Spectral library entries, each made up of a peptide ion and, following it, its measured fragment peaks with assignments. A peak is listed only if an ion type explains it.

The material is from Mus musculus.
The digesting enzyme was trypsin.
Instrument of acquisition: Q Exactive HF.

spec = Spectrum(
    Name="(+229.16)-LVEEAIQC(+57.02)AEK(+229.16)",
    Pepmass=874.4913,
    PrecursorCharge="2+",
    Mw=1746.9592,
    peaks=[(230.171, 100, "intact tag"), (343.255, 39, "b1"), (376.276, 28, "y1"), (771.447, 25, "b5"), (700.410, 23, "b4"), (315.260, 23, "a1"), (442.323, 17, "b2"), (571.367, 16, "b3"), (736.388, 11, "y4"), (505.319, 9, "y2"), (576.356, 8, "y3"), (884.532, 8, "b6"), (672.414, 8, "a4"), (864.446, 7, "y5"), (977.531, 5, "y6"), (414.328, 5, "a2"), (847.419, 4, "y5-NH3"), (743.453, 4, "a5"), (1012.589, 4, "b7"), (543.373, 4, "a3"), (1048.571, 4, "y7"), (229.119, 3, "internal VE"), (101.072, 3, "immonium Q"), (856.539, 2, "a6"), (330.129, 2, "internal EEA"), (429.197, 2, "internal VEEA"), (1306.653, 2, "y9"), (487.308, 2, "y2-H2O"), (1177.611, 2, "y8"), (358.161, 2, "internal VEE"), (1172.622, 2, "b8"), (846.433, 2, "y5-H2O"), (201.124, 1, "internal VE-CO"), (361.119, 1, "internal C(+57.02)AE"), (157.134, 1, "internal AI-CO"), (102.056, 1, "immonium E"), (201.087, 1, "internal EA"), (259.093, 1, "internal EE"), (185.129, 1, "internal AI"), (242.150, 1, "internal IQ"), (343.107, 1, "internal C(+57.02)AE-H2O"), (865.982, 1, "p-NH3++")]
)
Conf.: 99%

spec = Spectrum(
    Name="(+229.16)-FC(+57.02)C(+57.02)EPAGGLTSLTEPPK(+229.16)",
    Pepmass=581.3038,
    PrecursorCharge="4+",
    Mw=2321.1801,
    peaks=[(473.329, 100, "y2"), (376.276, 96, "y1"), (570.382, 61, "y3"), (230.170, 53, "intact tag"), (826.343, 52, "b4"), (537.269, 37, "b2"), (285.694, 35, "y3++"), (102.055, 30, "immonium E"), (798.348, 26, "a4"), (1108.478, 24, "b8"), (377.239, 23, "b1"), (697.301, 21, "b3"), (237.168, 19, "y2++"), (669.306, 15, "a3"), (509.274, 12, "a2"), (283.140, 12, "internal PAGG"), (133.043, 11, "immonium C(cam)"), (994.435, 9, "b6"), (169.097, 9, "internal PA"), (120.081, 8, "immonium F"), (141.102, 8, "internal PA-CO"), (226.119, 8, "internal PAG"), (349.244, 7, "a1"), (197.129, 7, "internal LT-H2O"), (1051.456, 7, "b7"), (227.103, 6, "internal EP"), (396.224, 6, "internal PAGGL"), (681.414, 6, "y4-H2O"), (215.139, 6, "internal LT"), (143.118, 5, "internal GL-CO"), (199.108, 5, "internal EP-CO"), (552.371, 5, "y3-H2O"), (699.421, 5, "y4"), (966.437, 4, "a6"), (290.080, 4, "internal C(+57.02)E"), (923.394, 4, "b5"), (800.474, 4, "y5"), (231.098, 4, "internal TE"), (1221.553, 4, "b9"), (209.092, 3, "internal EP-H2O"), (329.182, 3, "internal GGLT"), (171.113, 3, "internal GL"), (228.134, 3, "internal GGL"), (213.087, 3, "internal TE-H2O")]
)
Conf.: 99%

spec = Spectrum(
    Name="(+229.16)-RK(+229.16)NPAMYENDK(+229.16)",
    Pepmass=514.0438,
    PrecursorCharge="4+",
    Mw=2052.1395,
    peaks=[(230.170, 100, "intact tag"), (376.276, 87, "y1"), (136.076, 82, "immonium Y"), (342.559, 39, "b5+++"), (420.776, 38, "b3-NH3++"), (578.856, 32, "b6++"), (605.344, 26, "y3"), (504.821, 23, "b5-NH3++"), (491.299, 21, "y2"), (386.239, 17, "b6+++"), (102.056, 17, "immonium E"), (477.817, 15, "b4++"), (660.390, 10, "b7++"), (588.320, 10, "y3-NH3"), (104.053, 10, "immonium M"), (570.340, 10, "b6-NH3++"), (318.880, 10, "b4+++"), (717.361, 9, "y4-NH3"), (429.289, 9, "b3++"), (734.386, 7, "y4"), (469.302, 7, "b4-NH3++"), (474.277, 7, "y2-NH3"), (724.909, 7, "b8++"), (440.594, 6, "b7+++"), (504.331, 6, "b5-H2O++"), (363.755, 5, "b2-NH3++"), (286.529, 5, "b3+++"), (716.379, 5, "y4-H2O"), (169.097, 4, "internal PA"), (483.609, 2, "b8+++"), (141.102, 2, "internal PA-CO"), (651.872, 2, "b7-NH3++")]
)
Conf.: 99%

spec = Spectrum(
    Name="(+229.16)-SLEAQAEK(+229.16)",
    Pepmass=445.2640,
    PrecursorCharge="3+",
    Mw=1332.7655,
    peaks=[(559.330, 100, "b3"), (376.276, 50, "y1"), (430.287, 48, "b2"), (230.170, 35, "intact tag"), (317.202, 32, "b1"), (576.356, 31, "y3"), (505.319, 30, "y2"), (531.335, 23, "a3"), (630.367, 21, "b4"), (102.056, 18, "immonium E"), (402.292, 16, "a2"), (101.072, 15, "immonium Q"), (487.309, 12, "y2-H2O"), (687.388, 10, "y4-NH3"), (602.373, 7, "a4"), (758.428, 6, "b5"), (412.276, 5, "b2-H2O"), (200.104, 5, "internal AQ"), (289.208, 5, "a1"), (183.077, 5, "internal EA-H2O"), (244.158, 5, "y2-H2O++"), (173.092, 4, "internal EA-CO"), (541.320, 3, "b3-H2O"), (730.430, 3, "a5"), (612.357, 3, "b4-H2O"), (667.390, 2, "p++"), (201.087, 2, "internal EA"), (1333.774, 1, "p"), (280.168, 1, "y3-NH3++"), (343.705, 1, "y4-H2O++")]
)
Conf.: 99%